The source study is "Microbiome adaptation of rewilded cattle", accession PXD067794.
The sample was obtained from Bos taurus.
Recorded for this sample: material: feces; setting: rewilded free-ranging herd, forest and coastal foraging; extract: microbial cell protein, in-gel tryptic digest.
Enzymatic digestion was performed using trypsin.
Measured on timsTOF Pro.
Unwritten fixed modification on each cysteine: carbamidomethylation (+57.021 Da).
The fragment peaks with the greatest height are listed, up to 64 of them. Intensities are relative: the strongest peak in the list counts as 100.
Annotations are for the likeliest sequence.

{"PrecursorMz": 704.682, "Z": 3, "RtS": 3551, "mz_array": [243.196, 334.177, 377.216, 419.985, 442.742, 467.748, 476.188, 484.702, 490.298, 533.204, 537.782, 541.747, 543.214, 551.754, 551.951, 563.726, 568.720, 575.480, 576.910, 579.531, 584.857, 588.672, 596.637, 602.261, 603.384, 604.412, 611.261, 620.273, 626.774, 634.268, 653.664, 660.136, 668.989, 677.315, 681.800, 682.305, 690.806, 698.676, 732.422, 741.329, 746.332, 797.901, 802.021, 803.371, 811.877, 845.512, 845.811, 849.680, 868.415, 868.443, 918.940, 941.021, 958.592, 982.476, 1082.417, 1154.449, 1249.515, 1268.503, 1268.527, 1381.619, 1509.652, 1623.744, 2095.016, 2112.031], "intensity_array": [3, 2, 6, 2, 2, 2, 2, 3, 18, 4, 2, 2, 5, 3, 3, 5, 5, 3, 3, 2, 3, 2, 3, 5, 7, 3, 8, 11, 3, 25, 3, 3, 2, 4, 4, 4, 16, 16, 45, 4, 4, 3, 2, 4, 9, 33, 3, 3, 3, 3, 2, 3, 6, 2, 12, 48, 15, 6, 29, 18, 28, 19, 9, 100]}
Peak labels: y3 +TTR 377.22 | y4 +L 490.30 | y5 +I 603.38 | y6 +E 732.42 | y7 +I 845.51 | y8 +L 958.59 | b9(2+) 484.70 | b11 +DA 1154.45 | b12(2+) +L 634.27 | b13(2+) +I 690.81 | b14 +E 1509.65 | b15(2+) +I 811.88 | b16(2+) +L 868.42 | b17(2+) +T 918.94 | b9-NH3(2+) 476.19 | b10-H2O(2+) 533.20 | b11-H2O(2+) 568.72 | b12-H2O 1249.52 | b13-H2O(2+) 681.80 | b13-NH3(2+) 682.31 | b14-H2O(2+) 746.33 | b15-NH3(2+) 803.37 | p-H2O(3+) 698.68 | p 2112.03
Call: SM(+15.99)KGM(+15.99)GTNEDALIEILTTR (90%)
PTMs: oxidation on M2 and oxidation on M5 | Bond coverage: 8 of 18 | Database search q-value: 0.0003 | Neutral mass: 2111.024 Da | Residues whose order the peaks leave open: S1-E9, D10-A11, T18-R19